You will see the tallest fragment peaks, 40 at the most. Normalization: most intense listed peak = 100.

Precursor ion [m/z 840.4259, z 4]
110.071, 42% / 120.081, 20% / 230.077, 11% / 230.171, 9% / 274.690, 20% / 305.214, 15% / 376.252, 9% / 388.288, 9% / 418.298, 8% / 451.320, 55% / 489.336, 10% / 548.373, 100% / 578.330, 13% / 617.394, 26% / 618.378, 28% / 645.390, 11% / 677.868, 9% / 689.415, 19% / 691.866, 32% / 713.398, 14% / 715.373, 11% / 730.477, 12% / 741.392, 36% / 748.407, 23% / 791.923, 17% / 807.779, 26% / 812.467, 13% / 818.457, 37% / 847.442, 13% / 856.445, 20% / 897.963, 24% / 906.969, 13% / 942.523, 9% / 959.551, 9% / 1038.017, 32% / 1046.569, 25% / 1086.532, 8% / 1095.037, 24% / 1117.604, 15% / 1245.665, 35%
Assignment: (tmtpro)-ALEAELDAQHLSETFDNIDNLS(ph)PK(tmtpro)
ID confidence: 99%
PTMs: a TMTpro tag on the N-terminus, phosphorylation on S22 and a TMTpro tag on K24 | Chemical formula: C131[13C]14H231N32[15N]4O52P | Calculated monoisotopic mass: 3357.6627 Da | Species: Homo sapiens
Ion assignments: y(1) = 451.320, y(2) = 548.373, y(2) 2+ = 274.690, y(3) = 715.373, b(1) = 376.252, b(2) = 489.336, b(3) = 618.378, b(4) = 689.415, b(5) = 818.457, b(7) = 1046.569, b(8) = 1117.604, b(9) = 1245.665, b(10) 2+ = 691.866, b(11) 2+ = 748.407, b(12) 2+ = 791.923, b(13) 2+ = 856.445, b(14) 2+ = 906.969, b(16) 2+ = 1038.017, b(17) 2+ = 1095.037, y(3)-H3PO4 = 617.394, y(4)-H3PO4 = 730.477, y(6)-H3PO4 = 959.551, b(13)-H2O 2+ = 847.442, b(14)-H2O 2+ = 897.963, b(17)-NH3 2+ = 1086.532, DN internal = 230.077, imm. H = 110.071, imm. F = 120.081, whole tag = 305.214

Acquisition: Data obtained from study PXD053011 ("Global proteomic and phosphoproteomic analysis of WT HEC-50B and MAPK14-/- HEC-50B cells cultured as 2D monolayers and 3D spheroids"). This one is from Homo sapiens. The sample: strain: HEC-50B; material: cells; time: 12 days culture; extract: phosphopeptides (Fe-NTA enrichment); mixed conditions: wild type and MAPK14 knockout, 2D monolayer and 3D spheroid; fraction: 2. Cleavage enzyme: trypsin. Measured on Orbitrap Exploris 480 (HCD).